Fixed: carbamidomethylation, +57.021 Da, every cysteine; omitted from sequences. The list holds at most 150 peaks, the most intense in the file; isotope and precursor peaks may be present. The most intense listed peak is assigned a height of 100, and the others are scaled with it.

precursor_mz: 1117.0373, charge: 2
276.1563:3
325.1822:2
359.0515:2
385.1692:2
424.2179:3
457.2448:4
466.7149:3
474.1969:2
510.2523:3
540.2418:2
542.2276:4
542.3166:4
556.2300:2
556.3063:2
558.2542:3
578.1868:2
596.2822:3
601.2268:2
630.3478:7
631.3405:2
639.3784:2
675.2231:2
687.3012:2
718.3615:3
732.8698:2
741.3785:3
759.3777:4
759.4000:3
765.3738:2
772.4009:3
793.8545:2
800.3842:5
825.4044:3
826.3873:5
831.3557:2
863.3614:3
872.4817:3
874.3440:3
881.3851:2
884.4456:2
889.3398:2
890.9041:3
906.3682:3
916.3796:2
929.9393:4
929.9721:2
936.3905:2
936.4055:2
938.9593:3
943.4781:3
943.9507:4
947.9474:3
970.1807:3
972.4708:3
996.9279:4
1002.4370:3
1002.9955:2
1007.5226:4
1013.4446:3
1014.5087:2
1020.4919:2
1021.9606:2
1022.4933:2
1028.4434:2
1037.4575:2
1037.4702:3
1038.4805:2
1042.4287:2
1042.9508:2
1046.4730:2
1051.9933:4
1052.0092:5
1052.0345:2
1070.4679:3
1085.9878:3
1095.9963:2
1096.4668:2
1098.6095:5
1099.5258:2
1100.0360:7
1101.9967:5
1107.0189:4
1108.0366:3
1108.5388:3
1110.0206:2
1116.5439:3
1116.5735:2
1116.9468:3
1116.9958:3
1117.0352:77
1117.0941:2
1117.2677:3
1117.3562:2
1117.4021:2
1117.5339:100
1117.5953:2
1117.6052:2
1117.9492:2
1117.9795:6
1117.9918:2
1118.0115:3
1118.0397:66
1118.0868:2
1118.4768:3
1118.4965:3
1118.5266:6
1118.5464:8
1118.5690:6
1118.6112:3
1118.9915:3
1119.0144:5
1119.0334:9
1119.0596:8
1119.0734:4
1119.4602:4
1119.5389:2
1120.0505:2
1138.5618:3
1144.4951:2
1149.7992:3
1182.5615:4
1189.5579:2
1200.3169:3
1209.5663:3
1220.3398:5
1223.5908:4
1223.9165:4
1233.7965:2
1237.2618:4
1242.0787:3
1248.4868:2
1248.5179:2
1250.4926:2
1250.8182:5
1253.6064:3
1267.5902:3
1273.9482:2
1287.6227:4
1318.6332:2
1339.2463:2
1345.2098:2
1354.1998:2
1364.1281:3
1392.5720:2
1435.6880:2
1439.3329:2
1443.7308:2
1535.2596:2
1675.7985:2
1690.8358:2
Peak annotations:
ion	m/z
y2 +EK	276.1563
y6	630.3478
y7 +E	759.3777
y8 +L	872.4817
y12	1318.6332
y15 +EID	1675.7985
y18 2+ +ESL	1002.9955
b5	558.2542
b6 +E	687.3012
b7 +I	800.3842
b11	1248.5179
y7-H2O	741.3785
y10-H2O	1098.6095
y14-NH3 2+	765.3738
y17-NH3 2+	929.9393
b5-H2O	540.2418
p-H2O 2+	1108.0366
p 2+	1117.0352
p-H2O 2+ iso1	1108.5388
Ranked matches:
  MPESLEIDDSMILEPASVEK, probability 0.90
Modifications: none; Calculated mass: 2232.0542 Da; Protein: 3-isopropylmalate dehydratase large subunit (NEF87_000074, A0ABY6HMI2); Protein positions: 454-473; Neutral mass: 2232.060 Da; Order not fixed by the main ion series: M1-P2, E3-L5, D9-M11, P15-V18, E19-K20

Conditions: Material from Candidatus Lokiarchaeum ossiferum was analysed. Sample conditions: material: formaldehyde-crosslinked cell lysate; treatment: IgG beads (control); extract: immunoprecipitation, on-bead digest. Proteolytic enzyme: trypsin. MS/MS acquired on timsTOF HT.